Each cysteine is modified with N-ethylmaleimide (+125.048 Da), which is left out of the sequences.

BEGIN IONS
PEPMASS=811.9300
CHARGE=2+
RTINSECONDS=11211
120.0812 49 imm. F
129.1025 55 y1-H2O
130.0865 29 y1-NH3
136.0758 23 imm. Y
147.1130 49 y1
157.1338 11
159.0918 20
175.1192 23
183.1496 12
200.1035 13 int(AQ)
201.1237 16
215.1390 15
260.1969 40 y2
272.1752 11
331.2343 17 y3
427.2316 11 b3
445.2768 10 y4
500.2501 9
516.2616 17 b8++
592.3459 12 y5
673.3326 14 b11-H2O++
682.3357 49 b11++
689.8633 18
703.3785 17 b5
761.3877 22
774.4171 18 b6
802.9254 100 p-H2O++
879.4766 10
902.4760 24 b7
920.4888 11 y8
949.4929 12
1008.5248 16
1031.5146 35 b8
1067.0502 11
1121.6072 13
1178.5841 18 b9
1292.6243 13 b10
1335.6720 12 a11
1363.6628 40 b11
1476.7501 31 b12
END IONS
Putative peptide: (+42.01)-LRDYLAQEFNALK
Confidence: outside chance
Neutral mass: 1621.845 Da

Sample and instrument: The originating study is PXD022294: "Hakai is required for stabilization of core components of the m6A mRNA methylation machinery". Biological source: Drosophila melanogaster. Conditions of this sample: strain: S2R+; material: cells; genotype: control knockdown (lacZ dsRNA). The peptides come from proteins digested with trypsin. The spectra come from Q Exactive Plus, and fragmentation was by HCD.